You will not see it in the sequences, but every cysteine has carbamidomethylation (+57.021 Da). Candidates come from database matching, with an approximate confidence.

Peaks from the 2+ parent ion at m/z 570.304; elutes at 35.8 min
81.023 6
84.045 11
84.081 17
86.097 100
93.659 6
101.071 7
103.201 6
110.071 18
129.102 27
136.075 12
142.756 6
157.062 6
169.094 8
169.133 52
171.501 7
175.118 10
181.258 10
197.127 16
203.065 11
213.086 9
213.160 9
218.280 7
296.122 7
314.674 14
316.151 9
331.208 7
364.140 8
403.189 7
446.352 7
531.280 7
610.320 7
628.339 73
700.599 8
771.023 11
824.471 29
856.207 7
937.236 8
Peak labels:
E-H2O immonium 84.045
L/I immonium 86.097
PV-CO internal 169.133
y(1) 175.118
PV internal 197.127
b(2) 203.065
y(6) 2+ 314.674
b(3) 316.151
y(3) 331.208
y(5) 531.280
y(6)-H2O 610.320
y(6) 628.339
y(8) 824.471
Sequences that fit:
  SDLPVPAEGVR | very likely
Elemental formula: C49H82N14O17
Explained intensity: 61%
Bond coverage: 6 of 10
Organism: Mus musculus
Neutral mass: 1138.593 Da
Specificity: one end was not made by the enzyme
Order taken from the database: S1-D2, P4-V5, A7-E8, G9-V10

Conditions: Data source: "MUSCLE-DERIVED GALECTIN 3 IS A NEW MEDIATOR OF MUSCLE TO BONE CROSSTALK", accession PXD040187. Sample source (organism): Mus musculus. Enzymatic digestion was performed using trypsin. The spectra were recorded on Q Exactive.